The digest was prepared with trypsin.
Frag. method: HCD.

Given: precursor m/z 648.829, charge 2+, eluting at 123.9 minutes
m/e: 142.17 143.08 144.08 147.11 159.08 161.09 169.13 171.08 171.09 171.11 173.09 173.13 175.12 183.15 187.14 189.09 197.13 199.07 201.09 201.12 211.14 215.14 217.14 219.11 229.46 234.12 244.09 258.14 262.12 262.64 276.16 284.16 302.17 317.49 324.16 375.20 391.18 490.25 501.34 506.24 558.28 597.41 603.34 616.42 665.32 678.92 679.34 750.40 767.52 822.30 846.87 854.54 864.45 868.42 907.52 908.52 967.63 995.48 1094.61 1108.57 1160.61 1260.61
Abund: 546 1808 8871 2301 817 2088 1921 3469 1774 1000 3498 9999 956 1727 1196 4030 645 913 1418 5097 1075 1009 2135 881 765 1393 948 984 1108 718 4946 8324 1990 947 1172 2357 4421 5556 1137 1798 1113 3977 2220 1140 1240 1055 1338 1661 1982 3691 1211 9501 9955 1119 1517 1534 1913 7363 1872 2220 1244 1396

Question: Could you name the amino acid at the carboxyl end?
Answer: Lysine [K].

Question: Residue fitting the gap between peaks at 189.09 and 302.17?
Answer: A difference of 113.08 is observed; it matches leucine or isoleucine (L/I), residue mass 113.08.

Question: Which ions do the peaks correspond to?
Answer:
ion	m/z
y1 +K	147.11
y2 +E	276.16
y3 +D	391.18
y4 +V	490.25
y5 +L	603.34
y6 +F	750.40
y7 +N	864.45
y8 +M	995.48
y9 +L	1108.57
b2 +ST	189.09
b3 +L	302.17
y2-H2O	258.14
b2-H2O	171.08
b3-H2O	284.16
a2	161.09
internal-NFL	375.20
internal-LMNF	506.24

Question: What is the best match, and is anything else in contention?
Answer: STLMNFLVDEK
Confidence: 0.99
Alternatives: none close
Another precursor seems to contribute: AGDSLSGLPLLVR (2+, m/z 649.38): y1 175.12, b3 244.09, y5 597.41, y8 854.54, y9 967.63